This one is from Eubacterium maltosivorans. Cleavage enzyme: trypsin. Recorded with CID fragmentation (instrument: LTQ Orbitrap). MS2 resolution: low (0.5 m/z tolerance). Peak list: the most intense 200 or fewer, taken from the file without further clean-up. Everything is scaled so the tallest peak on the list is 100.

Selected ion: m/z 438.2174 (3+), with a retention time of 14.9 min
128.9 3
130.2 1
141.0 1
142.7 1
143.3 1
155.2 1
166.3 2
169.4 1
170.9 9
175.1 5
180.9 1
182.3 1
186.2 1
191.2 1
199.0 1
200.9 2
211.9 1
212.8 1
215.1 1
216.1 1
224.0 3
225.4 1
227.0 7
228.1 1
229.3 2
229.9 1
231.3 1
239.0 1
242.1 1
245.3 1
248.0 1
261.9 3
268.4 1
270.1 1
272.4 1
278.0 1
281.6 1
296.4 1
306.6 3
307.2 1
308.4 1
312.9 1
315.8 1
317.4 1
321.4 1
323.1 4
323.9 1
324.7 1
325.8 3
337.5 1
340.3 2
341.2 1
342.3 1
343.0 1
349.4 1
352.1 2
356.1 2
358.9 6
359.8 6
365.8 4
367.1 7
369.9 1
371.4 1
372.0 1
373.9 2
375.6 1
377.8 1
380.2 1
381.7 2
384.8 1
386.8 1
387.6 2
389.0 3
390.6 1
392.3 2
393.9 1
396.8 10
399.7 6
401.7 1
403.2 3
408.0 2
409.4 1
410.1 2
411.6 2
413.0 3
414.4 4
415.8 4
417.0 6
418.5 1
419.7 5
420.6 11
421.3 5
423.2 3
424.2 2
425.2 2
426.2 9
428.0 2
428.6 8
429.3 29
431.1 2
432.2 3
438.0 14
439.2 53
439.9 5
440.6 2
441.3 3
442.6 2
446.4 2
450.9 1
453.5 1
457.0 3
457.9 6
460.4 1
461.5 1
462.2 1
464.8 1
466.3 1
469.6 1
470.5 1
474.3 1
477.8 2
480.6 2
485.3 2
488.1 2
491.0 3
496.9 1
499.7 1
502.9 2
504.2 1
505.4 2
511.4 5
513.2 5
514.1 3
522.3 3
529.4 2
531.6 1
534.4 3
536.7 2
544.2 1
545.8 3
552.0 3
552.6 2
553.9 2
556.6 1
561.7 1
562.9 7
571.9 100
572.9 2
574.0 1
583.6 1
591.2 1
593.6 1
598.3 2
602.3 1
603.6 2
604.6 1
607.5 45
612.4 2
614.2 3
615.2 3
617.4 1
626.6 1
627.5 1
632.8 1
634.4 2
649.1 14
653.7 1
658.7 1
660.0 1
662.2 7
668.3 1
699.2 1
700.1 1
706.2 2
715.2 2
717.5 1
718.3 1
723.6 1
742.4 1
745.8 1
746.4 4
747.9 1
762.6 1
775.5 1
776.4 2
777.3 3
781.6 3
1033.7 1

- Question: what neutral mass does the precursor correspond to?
  1311.630 Da, the result of (m/z minus 1.00728) times 3.

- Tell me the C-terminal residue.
  Aspartate (D).

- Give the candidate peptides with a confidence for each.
  VAVEHADELSKD
How sure: firm, 98%

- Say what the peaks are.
  170.9: b2; 426.2: b8^2; 457.9: y8^2; 522.3: y9^2; 571.9: y10^2; 607.5: y11^2; 777.3: y7

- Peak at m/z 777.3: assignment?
  The identity of the m/z 777.3 peak is y7: the last 7 residues (ADELSKD), charge 1+.

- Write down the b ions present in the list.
  b2 and b8.